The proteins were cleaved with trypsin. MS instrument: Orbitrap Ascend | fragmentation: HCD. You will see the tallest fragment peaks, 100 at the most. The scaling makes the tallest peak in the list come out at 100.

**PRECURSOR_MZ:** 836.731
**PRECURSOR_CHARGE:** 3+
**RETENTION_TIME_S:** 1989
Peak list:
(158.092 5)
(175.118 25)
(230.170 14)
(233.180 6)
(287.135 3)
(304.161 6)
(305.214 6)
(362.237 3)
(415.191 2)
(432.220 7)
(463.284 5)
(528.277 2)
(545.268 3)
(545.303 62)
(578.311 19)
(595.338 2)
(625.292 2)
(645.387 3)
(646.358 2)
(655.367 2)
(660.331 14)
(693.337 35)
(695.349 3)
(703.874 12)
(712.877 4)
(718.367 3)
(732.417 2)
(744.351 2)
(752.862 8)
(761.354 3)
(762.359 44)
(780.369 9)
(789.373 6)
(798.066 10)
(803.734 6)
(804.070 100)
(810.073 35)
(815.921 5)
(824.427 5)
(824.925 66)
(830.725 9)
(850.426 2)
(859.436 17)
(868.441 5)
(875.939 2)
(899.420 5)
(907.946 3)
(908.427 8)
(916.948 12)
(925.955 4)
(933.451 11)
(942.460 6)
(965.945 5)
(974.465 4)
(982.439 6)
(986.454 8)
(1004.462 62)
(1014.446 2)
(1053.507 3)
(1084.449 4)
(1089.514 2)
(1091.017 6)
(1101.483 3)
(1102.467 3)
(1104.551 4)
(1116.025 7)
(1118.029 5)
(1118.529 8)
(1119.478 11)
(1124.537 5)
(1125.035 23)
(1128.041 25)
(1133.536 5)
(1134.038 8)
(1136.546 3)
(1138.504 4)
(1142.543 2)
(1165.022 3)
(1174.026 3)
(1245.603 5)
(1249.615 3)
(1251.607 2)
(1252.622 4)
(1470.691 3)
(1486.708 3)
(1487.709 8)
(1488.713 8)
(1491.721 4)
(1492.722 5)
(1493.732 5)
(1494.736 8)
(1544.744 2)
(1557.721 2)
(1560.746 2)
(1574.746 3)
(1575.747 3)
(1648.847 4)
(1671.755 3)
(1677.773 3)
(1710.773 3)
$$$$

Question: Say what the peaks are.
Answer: {"precursor-H3PO4+++": 804.070, "y11++": 824.925, "y8": 1004.462, "y4": 545.303, "b5-H3PO4": 762.359, "b4": 693.337, "y1": 175.118, "b3": 578.311, "y12-H3PO4++": 859.436, "y5": 660.331, "b8-H3PO4++": 703.874, "y13-H3PO4++": 916.948, "b12-H3PO4++": 933.451, "precursor-H2O+++": 830.725, "y8-H2O": 986.454, "b8++": 752.862, "y12++": 908.427, "y3": 432.220, "intact tag": 305.214, "y2": 304.161, "y6": 789.373, "b12++": 982.439, "y11-H2O++": 815.921, "y13++": 965.945, "b2": 463.284, "y1-NH3": 158.092, "y7-H2O": 899.420, "y11": 1648.847, "y14-H3PO4++": 974.465, "b1": 362.237, "y2-NH3": 287.135, "b7++": 695.349, "y9-NH3": 1102.467, "y9-H2O": 1101.483, "int(PK[+304.2071]D)": 645.387, "b8-H2O": 1486.708, "b7-H3PO4++": 646.358, "y4-NH3": 528.277, "y14-H2O++": 1014.446, "int(PK[+304.2071]DS)": 732.417, "b8-NH3++": 744.351, "y3-NH3": 415.191, "b11-H3PO4++": 875.939}

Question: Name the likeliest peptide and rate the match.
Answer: [+304.2071]-GTDDS[+79.9663]PK[+304.2071]DSQEDLQER, very high